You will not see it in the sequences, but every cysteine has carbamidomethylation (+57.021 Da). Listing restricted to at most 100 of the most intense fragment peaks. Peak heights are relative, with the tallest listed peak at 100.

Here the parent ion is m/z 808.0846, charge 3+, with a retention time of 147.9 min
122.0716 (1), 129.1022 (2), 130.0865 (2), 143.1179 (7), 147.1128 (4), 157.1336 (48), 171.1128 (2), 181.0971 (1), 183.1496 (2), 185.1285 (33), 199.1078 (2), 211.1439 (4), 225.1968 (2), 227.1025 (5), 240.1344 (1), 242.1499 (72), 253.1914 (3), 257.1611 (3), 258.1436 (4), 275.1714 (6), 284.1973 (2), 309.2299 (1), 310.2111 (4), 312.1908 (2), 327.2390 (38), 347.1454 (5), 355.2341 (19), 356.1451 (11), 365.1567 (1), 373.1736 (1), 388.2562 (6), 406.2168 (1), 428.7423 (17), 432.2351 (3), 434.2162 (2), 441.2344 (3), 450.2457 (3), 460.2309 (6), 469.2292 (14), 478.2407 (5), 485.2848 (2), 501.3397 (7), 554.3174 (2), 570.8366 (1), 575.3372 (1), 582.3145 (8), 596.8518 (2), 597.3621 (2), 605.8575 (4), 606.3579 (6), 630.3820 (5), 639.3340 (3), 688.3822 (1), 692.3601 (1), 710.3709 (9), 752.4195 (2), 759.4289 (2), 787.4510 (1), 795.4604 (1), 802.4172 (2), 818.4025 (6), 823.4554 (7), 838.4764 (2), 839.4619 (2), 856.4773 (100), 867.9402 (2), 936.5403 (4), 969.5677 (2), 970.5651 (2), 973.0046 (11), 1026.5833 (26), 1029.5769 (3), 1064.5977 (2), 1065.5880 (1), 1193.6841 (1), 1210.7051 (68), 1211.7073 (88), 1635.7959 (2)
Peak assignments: {"129.1022": "y1-H2O", "130.0865": "y1-NH3", "147.1128": "y1", "242.1499": "internal AIG", "257.1611": "y2-H2O", "258.1436": "y2-NH3", "275.1714": "y2", "284.1973": "internal IGL", "355.2341": "internal LIQ", "356.1451": "internal PEE", "388.2562": "y3", "428.7423": "y7 2+", "469.2292": "internal LPEE", "485.2848": "y8 2+", "501.3397": "y4", "582.3145": "internal PEELI", "596.8518": "y11-H2O 2+", "605.8575": "y11 2+", "606.3579": "y11 2+ M+1", "630.3820": "y5", "710.3709": "internal PEELIQ", "759.4289": "y6", "856.4773": "y7", "969.5677": "y8", "970.5651": "y8 M+1", "1026.5833": "y9", "1193.6841": "y11-NH3", "1210.7051": "y11", "1211.7073": "y11 M+1"}
Match: SQENFEAFMKAIGLPEELIQK 0.99
Mods: none; Formula: C109H172N26O34S; Calculated monoisotopic mass: 2421.2250 Da; Error: +2.9 ppm; Cleavages seen: 10 of 20; Organism: Homo sapiens; Precursor neutral mass: 2421.232 Da; Order taken from the database: S1-K10, A11-I12

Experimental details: The material is from Homo sapiens. Experimental condition: method: Q Exactive, LC-MS/MS. Fragment ions were generated by HCD.